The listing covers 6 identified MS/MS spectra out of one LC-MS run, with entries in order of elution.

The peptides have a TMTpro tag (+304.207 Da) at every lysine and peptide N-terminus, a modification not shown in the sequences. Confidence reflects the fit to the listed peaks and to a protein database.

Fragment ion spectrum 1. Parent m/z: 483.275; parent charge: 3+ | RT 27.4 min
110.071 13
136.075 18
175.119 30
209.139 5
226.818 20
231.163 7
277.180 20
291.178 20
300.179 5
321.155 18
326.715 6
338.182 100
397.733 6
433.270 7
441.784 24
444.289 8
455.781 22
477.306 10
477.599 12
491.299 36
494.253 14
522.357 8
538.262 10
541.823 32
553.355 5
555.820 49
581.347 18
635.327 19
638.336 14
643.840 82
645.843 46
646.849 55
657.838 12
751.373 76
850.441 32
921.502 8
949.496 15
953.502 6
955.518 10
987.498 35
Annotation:
- y1 +R, 175.119
- y2 +Y, 338.182
- y4 +AE, 538.262
- y7 +GGV, 751.373
- y8 +V, 850.441
- y9 +H, 987.498
- y9^2+, 494.253
- b1^2+ +R, 231.163
- b6^2+, 455.781
- b7^2+ +A, 491.299
- b8^2+ +E, 555.820
- y2-NH3, 321.155
- b2-NH3, 581.347
- b2-NH3^2+, 291.178
- b5-NH3^2+, 397.733
- p-NH3^3+, 477.599
- immonium H, 110.071
- immonium Y, 136.075
Possible identities: {"RHVGGVAEYR": "near certain"}
Intensity explained: 55% | Measured neutral mass: 1446.803 Da

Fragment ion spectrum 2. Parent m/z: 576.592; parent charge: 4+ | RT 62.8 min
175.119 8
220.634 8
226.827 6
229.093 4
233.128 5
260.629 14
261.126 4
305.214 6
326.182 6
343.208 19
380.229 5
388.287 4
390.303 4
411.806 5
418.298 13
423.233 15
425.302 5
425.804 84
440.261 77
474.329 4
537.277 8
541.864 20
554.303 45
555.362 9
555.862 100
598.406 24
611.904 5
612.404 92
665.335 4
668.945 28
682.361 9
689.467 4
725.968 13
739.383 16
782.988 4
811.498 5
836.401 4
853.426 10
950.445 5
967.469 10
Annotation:
- y1 +R, 175.119
- y3 +PA, 343.208
- y4 +P, 440.261
- y4^2+, 220.634
- y5 +N, 554.303
- y6 +Q, 682.361
- y7 +G, 739.383
- y8 +N, 853.426
- y9 +N, 967.469
- b1 +I, 418.298
- b2^2+ +K, 425.804
- b3^2+ +P, 474.329
- b4^2+ +Y, 555.862
- b5^2+ +L, 612.404
- b6^2+ +L, 668.945
- b7^2+ +N, 725.968
- b8^2+ +N, 782.988
- b9^2+ +G, 811.498
- y3-NH3, 326.182
- y4-NH3, 423.233
- y5-NH3, 537.277
- y6-NH3, 665.335
- y8-NH3, 836.401
- y9-NH3, 950.445
- a1, 390.303
- NN internal, 229.093
- intact tag, 305.214
Possible identities: {"IKPYLLNNGQNPPAR": "near certain"}
Intensity explained: 84% | Measured neutral mass: 2302.339 Da

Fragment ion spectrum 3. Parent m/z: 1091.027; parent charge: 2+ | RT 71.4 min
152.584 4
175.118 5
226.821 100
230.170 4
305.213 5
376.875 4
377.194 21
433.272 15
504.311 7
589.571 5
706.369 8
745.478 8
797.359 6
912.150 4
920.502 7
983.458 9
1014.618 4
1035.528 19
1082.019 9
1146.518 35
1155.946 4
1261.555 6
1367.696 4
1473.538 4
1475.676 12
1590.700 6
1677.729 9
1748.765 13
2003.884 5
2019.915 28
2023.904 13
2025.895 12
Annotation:
- y1 +R, 175.118
- y3 +MA, 377.194
- y7, 797.359
- y9 +SV, 983.458
- y10 +Y, 1146.518
- y11 +D, 1261.555
- y13 +TI, 1475.676
- y14 +D, 1590.700
- y15 +S, 1677.729
- y16 +A, 1748.765
- b1 +Q, 433.272
- b2 +A, 504.311
- b4 +SD, 706.369
- b6 +TI, 920.502
- b7 +D, 1035.528
- p-H2O^2+, 1082.019
- intact tag, 305.213
Possible identities: {"QASDTIDYSVGFTDMAR": "near certain"}
Intensity explained: 48% | Measured neutral mass: 2180.039 Da

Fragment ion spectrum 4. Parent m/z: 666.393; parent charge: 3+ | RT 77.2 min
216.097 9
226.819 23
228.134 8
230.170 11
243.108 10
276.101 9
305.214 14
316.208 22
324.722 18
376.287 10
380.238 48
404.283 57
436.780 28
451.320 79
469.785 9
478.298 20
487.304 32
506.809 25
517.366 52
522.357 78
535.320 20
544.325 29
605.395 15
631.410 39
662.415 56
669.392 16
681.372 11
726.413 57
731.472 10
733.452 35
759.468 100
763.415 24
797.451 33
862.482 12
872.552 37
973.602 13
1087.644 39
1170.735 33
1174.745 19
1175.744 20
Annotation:
- y1 +K, 451.320
- y2 +A, 522.357
- y3 +M[Oxidation], 669.392
- y4 +G, 726.413
- y5 +A, 797.451
- b1 +V, 404.283
- b2 +I, 517.366
- b3 +N, 631.410
- b4 +Q, 759.468
- b5 +L, 872.552
- b6 +T, 973.602
- b8 +GG, 1087.644
- y3-CH4SO, 605.395
- y4-CH4SO, 662.415
- y5-CH4SO, 733.452
- a1, 376.287
- a4, 731.472
- TGG internal, 216.097
- IN internal, 228.134
- NQ internal, 243.108
- AGM[Oxidation] internal, 276.101
- intact tag, 305.214
Possible identities: {"VINQLTGGLAGM[Oxidation]AK": "near certain"}
Intensity explained: 66% | Measured neutral mass: 1996.157 Da

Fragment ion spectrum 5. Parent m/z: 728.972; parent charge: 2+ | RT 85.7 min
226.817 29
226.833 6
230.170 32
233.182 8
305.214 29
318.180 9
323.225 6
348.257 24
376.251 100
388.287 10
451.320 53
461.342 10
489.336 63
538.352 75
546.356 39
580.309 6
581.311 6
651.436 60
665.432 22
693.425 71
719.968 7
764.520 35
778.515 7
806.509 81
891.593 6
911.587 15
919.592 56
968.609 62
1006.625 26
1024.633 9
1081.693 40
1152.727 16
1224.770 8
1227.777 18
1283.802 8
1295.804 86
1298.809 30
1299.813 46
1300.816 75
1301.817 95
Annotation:
- y1 +K, 451.320
- y2 +S, 538.352
- y3 +L, 651.436
- y4 +L, 764.520
- y5 +F, 911.587
- y6 +G, 968.609
- y7 +I, 1081.693
- b1 +A, 376.251
- b2 +I, 489.336
- b3 +G, 546.356
- b4 +F, 693.425
- b5 +L, 806.509
- b6 +L, 919.592
- b7 +S, 1006.625
- a1, 348.257
- a2, 461.342
- a4, 665.432
- a5, 778.515
- a6, 891.593
- p-H2O^2+, 719.968
- IGF internal, 318.180
- intact tag, 305.214
Possible identities: {"AIGFLLSK": "near certain"}
Intensity explained: 64% | Measured neutral mass: 1455.929 Da

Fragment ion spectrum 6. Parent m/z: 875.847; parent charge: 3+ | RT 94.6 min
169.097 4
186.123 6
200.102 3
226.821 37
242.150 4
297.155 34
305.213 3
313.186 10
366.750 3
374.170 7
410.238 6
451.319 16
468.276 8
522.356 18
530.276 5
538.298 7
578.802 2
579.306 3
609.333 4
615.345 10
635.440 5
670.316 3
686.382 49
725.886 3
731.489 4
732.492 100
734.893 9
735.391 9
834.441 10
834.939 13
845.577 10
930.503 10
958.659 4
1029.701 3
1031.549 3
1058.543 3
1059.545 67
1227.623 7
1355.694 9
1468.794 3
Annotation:
- y1 +K, 451.319
- y2 +A, 522.356
- y3 +L, 635.440
- y4 +P, 732.492
- y4^2+, 366.750
- y5 +I, 845.577
- y6 +L, 958.659
- y7 +A, 1029.701
- b1 +Y, 468.276
- b2 +F, 615.345
- b3 +A, 686.382
- b5 +PF, 930.503
- b6 +E, 1059.545
- b9 +PAQ, 1355.694
- a6, 1031.549
- AP internal, 169.097
- AQ internal, 200.102
- QI internal, 242.150
- PAQ internal, 297.155
- AQI internal, 313.186
- PFE internal, 374.170
- PAQI internal, 410.238
- PAQIQ internal, 538.298
- PAQIQA internal, 609.333
- PFEPAQ internal, 670.316
- intact tag, 305.213
Possible identities: {"YFAPFEPAQIQALIPLAK": "near certain"}
Intensity explained: 78% | Measured neutral mass: 2624.519 Da

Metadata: The protease used was trypsin. Instrument: Orbitrap Fusion Lumos.